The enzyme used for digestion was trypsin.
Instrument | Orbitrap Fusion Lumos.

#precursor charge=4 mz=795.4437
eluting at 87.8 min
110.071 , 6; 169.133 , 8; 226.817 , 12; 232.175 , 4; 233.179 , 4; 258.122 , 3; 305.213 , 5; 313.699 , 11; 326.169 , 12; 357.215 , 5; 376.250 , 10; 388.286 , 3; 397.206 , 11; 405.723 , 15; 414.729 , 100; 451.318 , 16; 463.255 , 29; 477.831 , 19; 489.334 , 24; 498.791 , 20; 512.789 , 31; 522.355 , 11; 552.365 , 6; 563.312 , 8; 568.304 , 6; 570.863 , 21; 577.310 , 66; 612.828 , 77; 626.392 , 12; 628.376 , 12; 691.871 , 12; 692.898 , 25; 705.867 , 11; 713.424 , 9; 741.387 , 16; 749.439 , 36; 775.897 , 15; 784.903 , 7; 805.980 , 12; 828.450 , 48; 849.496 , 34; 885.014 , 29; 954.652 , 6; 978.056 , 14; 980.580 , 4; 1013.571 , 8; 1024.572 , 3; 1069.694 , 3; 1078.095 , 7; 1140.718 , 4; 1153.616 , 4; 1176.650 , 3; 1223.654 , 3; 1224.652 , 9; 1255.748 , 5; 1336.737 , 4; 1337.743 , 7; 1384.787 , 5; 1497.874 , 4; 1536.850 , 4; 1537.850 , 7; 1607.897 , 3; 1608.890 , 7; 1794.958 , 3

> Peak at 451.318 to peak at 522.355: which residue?
The peaks are 71.037 apart, matching alanine (A) with residue mass 71.037.

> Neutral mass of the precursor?
3177.746 Da [(m/z − 1.00728) × 4].

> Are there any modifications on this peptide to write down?
Yes. On the peptide: a TMTpro tag on the N-terminus, a TMTpro tag on K19 and a TMTpro tag on K21.

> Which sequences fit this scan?
(tmtpro)-ALHSDPVEAWASIIEDADK(tmtpro)AK(tmtpro)
Reliability: 99%

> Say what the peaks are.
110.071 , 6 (imm H); 169.133 , 8 (?); 226.817 , 12 (?); 232.175 , 4 (?); 233.179 , 4 (?); 258.122 , 3 (internal AW); 305.213 , 5 (tag ion); 313.699 , 11 (b3^2); 326.169 , 12 (internal PVE); 357.215 , 5 (b4^2); 376.250 , 10 (b1); 388.286 , 3 (?); 397.206 , 11 (internal PVEA); 405.723 , 15 (b5-H2O^2); 414.729 , 100 (b5^2); 451.318 , 16 (y1); 463.255 , 29 (b6^2); 477.831 , 19 (y3^2); 489.334 , 24 (b2); 498.791 , 20 (?); 512.789 , 31 (b7^2); 522.355 , 11 (y2); 552.365 , 6 (?); 563.312 , 8 (?); 568.304 , 6 (b8-H2O^2); 570.863 , 21 (y5^2); 577.310 , 66 (b8^2); 612.828 , 77 (b9^2); 626.392 , 12 (b3); 628.376 , 12 (y6^2); 691.871 , 12 (?); 692.898 , 25 (y7^2); 705.867 , 11 (b10^2); 713.424 , 9 (b4); 741.387 , 16 (b11^2); 749.439 , 36 (y8^2); 775.897 , 15 (b12-H2O^2); 784.903 , 7 (b12^2); 805.980 , 12 (y9^2); 828.450 , 48 (b5); 849.496 , 34 (y10^2); 885.014 , 29 (y11^2); 954.652 , 6 (y3); 978.056 , 14 (y12^2); 980.580 , 4 (?); 1013.571 , 8 (y13^2); 1024.572 , 3 (b7); 1069.694 , 3 (?); 1078.095 , 7 (y14^2); 1140.718 , 4 (y5); 1153.616 , 4 (b8); 1176.650 , 3 (?); 1223.654 , 3 (?); 1224.652 , 9 (b9); 1255.748 , 5 (y6); 1336.737 , 4 (?); 1337.743 , 7 (?); 1384.787 , 5 (y7); 1497.874 , 4 (y8); 1536.850 , 4 (?); 1537.850 , 7 (?); 1607.897 , 3 (?); 1608.890 , 7 (?); 1794.958 , 3 (b14)

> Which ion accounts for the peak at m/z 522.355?
The annotation at m/z 522.355 is y2, which stands for the last 2 residues (AK), charge 1+.

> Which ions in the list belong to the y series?
y1, y2, y3, y5, y6, y7, y8, y9, y10, y11, y12, y13 and y14.

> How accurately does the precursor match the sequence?
Taking 795.4446 as the calculated m/z, the error equals -1.1 ppm.